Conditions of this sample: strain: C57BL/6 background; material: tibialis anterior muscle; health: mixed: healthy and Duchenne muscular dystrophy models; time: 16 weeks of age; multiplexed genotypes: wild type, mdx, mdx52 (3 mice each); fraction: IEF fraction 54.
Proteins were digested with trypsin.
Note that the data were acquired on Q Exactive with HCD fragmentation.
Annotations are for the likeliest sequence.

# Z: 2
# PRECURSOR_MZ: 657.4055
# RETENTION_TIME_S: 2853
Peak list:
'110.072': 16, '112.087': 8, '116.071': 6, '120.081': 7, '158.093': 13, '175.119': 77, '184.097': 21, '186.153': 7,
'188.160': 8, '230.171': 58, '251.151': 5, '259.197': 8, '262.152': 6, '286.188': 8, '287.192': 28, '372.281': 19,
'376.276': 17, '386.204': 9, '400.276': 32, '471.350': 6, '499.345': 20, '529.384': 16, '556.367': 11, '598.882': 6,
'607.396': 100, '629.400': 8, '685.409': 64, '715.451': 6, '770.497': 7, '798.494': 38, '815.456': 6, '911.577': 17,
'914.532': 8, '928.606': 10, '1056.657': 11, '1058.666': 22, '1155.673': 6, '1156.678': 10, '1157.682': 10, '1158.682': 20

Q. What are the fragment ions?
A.
* 175.119 = y1
* 629.400 = y4
* 815.456 = y6
* 914.532 = y7
* 287.192 = b1
* 400.276 = b2
* 499.345 = b3
* 556.367 = b4
* 685.409 = b5
* 798.494 = b6
* 911.577 = b7
* 158.093 = y1-NH3
* 386.204 = y2-NH3
* 259.197 = a1
* 372.281 = a2
* 471.350 = a3
* 770.497 = a6
* 112.087 = imm(R-NH3)
* 230.171 = cleaved tag

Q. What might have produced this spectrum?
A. (+229.16)-GLVGEIIK(+100.02)R (strong, 90%)

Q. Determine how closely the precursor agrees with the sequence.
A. Compared with the calculated m/z (657.4031), the error amounts to +3.6 ppm.

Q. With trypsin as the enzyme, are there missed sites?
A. Missed cleavages: none.

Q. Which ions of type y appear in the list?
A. y1, y4, y6 and y7.

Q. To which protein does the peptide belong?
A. Nucleoside diphosphate kinase A (Nme1, P15532), residues 19 to 27; the same sequence is also encoded elsewhere (other genes: 3).